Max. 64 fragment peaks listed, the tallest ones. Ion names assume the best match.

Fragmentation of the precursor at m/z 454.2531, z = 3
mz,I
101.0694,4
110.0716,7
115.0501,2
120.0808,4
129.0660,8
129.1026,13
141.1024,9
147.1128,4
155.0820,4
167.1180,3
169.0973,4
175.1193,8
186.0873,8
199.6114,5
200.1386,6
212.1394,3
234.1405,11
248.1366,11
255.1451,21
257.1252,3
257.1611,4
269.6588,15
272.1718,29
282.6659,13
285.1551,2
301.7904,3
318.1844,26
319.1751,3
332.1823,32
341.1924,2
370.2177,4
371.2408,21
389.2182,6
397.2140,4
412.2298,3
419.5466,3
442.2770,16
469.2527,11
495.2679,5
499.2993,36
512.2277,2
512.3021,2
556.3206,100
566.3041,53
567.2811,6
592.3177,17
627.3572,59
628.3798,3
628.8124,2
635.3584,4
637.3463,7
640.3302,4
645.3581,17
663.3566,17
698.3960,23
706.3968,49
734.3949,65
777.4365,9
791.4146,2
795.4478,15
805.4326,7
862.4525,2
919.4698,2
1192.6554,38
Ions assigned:
mz,ion
175.12,y1
272.17,y2
371.24,y3
442.28,y4
499.30,y5
556.32,y6
627.36,y7
698.40,y8
795.45,y9
1192.66,y13
645.36,y14²⁺
169.10,b2
412.23,b4
469.25,b5
566.30,b6
663.36,b7
332.18,b7²⁺
734.39,b8
805.43,b9
862.45,b10
919.47,b11
255.15,y2-NH3
141.10,a2
635.36,a7
706.40,a8
777.44,a9
101.07,internal AG-CO
115.05,internal GG
129.07,internal AG
155.08,internal GP
186.09,internal AGG
257.13,internal AAGG
285.16,internal GGAV
341.19,internal PSR
495.27,internal PSRGP
592.32,internal PSRGPP
Match: APSRGPPAAGGAVPR
Match probability: 99%
Modified residues: none | Intensity explained: 80% | Source protein: Phospholipid metabolism enzyme regulator (SMACR_05517, A0A8S8ZYQ8) | Protein positions: 144-158 | Organism: Sordaria macrospora | Precursor neutral mass: 1359.737 Da | Order not fixed by the main ion series: S3-R4

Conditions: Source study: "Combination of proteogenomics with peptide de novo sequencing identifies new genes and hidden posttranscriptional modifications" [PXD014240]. Sampled organism(s): Sordaria macrospora. The sample: strain: R19027 (wild type); genotype: wild type; genome: PRJNA391581; material: mycelium; time: 7 days; medium: BMM liquid medium; method: trypsin digestion, pH 8. Protease for the digest: trypsin.